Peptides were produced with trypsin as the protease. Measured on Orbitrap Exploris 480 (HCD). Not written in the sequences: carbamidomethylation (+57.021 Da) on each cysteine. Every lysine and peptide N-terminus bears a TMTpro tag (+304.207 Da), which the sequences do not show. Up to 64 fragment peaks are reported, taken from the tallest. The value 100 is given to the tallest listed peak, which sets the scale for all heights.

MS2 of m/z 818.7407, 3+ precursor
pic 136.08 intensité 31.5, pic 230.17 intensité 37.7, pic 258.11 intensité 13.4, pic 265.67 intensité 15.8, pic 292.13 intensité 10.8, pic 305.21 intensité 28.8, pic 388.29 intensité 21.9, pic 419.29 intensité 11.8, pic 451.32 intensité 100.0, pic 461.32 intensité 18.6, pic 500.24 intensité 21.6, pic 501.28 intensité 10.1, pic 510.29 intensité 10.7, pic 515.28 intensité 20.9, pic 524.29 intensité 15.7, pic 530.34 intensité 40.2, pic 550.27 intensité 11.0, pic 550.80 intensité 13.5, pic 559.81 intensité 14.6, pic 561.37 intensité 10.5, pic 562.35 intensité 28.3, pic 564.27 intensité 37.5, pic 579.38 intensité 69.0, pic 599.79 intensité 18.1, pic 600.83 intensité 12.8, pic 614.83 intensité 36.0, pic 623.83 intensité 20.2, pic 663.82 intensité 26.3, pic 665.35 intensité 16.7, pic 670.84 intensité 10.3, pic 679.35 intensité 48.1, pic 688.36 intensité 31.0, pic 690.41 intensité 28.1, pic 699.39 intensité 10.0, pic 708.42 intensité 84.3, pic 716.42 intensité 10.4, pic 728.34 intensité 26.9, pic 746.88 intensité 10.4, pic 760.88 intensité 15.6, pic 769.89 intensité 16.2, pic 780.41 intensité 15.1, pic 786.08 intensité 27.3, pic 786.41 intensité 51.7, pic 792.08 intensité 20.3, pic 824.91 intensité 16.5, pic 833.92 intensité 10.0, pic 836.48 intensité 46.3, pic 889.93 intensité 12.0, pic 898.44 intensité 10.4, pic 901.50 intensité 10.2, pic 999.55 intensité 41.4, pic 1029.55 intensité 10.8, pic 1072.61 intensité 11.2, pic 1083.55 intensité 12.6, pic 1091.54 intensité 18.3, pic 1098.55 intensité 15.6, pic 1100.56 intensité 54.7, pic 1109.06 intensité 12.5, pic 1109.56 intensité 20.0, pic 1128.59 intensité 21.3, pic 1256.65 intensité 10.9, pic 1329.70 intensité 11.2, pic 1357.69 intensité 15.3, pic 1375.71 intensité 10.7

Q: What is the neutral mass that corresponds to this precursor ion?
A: Evaluating 3 × (m/z − 1.00728) gives 2453.200 Da.

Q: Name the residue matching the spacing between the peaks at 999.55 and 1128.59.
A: The gap is 129.04, which matches glutamate (E), residue mass 129.04.

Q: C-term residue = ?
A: Lysine (K).

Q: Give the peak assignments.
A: imm. Y = 136.08; int. QE = 258.11; b2-98^2+ = 265.67; int. YQ = 292.13; intact tag = 305.21; y1 = 451.32; b1 = 461.32; b5^2+ = 500.24; b6-98^2+ = 515.28; b2-98 = 530.34; b7-98^2+ = 550.80; y2-18 = 561.37; y2-17 = 562.35; b6^2+ = 564.27; y2 = 579.38; b7^2+ = 599.79; b8-98^2+ = 614.83; b8^2+ = 663.82; b9-98^2+ = 679.35; y3-18 = 690.41; y3 = 708.42; b3-98 = 716.42; b9^2+ = 728.34; b10-98^2+ = 760.88; precursor-98^3+ = 786.08; precursor-98^3+ isotope = 786.41; b11-98^2+ = 824.91; y4 = 836.48; b5-98 = 901.50; y5 = 999.55; b6-98 = 1029.55; y6 = 1128.59; y7 = 1256.65; b9-98 = 1357.69

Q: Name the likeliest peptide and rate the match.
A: RS(ph)WGQQAQEYQEQK 0.99

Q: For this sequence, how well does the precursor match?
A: The error is +0.7 ppm, given a calculated m/z of 818.7401.